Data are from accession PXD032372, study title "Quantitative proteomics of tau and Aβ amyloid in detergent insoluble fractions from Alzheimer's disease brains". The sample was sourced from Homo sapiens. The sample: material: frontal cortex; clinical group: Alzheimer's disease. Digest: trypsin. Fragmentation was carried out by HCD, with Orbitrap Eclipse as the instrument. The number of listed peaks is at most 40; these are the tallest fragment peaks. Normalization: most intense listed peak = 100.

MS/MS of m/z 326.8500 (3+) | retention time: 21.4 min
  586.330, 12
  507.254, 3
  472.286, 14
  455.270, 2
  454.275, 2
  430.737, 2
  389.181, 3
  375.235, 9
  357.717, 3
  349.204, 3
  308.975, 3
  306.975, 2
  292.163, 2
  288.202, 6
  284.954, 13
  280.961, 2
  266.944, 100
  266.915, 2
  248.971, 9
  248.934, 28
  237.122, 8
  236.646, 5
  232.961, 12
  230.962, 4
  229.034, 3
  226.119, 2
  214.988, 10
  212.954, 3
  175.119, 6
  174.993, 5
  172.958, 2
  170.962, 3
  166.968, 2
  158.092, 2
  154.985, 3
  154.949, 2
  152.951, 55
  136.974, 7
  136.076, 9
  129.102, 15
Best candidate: TYKNPSLR (99%)
Modified residues: none | Calculated monoisotopic mass: 977.5294 Da | Precursor error: -1.3 ppm | Matched intensity: 22% | Observed mass: 977.528 Da
Identified fragments: 175.119 [y(1)] | 288.202 [y(2)] | 375.235 [y(3)] | 472.286 [y(4)] | 236.646 [y(4)^2+] | 586.330 [y(5)] | 357.717 [y(6)^2+] | 507.254 [b(4)] | 158.092 [y(1)-17] | 454.275 [y(4)-18] | 349.204 [y(6)-17^2+] | 430.737 [y(7)-17^2+] | 237.122 [a(2)] | 136.076 [imm. Y]